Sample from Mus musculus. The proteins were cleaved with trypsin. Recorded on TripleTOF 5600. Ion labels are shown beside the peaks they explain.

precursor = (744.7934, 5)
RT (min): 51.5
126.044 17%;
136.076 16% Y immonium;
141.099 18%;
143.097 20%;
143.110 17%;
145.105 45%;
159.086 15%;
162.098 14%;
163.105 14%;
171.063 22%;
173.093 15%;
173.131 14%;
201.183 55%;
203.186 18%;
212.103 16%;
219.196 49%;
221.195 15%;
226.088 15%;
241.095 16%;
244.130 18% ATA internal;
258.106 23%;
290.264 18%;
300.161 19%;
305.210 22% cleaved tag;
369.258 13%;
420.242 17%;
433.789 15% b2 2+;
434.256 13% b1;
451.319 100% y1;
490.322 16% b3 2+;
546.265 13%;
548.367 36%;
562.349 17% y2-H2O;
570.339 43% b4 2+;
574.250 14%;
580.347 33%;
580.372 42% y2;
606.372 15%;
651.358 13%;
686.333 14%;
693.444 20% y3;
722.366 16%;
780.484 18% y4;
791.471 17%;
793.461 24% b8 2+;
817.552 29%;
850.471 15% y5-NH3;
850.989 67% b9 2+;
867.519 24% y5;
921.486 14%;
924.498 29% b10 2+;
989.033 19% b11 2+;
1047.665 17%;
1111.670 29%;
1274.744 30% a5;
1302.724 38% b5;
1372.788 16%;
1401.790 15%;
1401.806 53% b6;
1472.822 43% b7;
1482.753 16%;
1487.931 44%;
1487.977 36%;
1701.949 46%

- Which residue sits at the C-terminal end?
  K (lysine).

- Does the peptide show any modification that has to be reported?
  Yes. Modification(s): an iTRAQ 8-plex tag on the N-terminus, an iTRAQ 8-plex tag on K2, carbamidomethylation on C4 and an iTRAQ 8-plex tag on K25.

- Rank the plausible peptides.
  (itraq8)-EK(itraq8)LC(cam)YVALDFEQEMATAASSSSLEK(itraq8)
Certainty: 0.99

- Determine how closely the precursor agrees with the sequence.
  The calculated m/z is 744.7913, so the error is +2.8 ppm.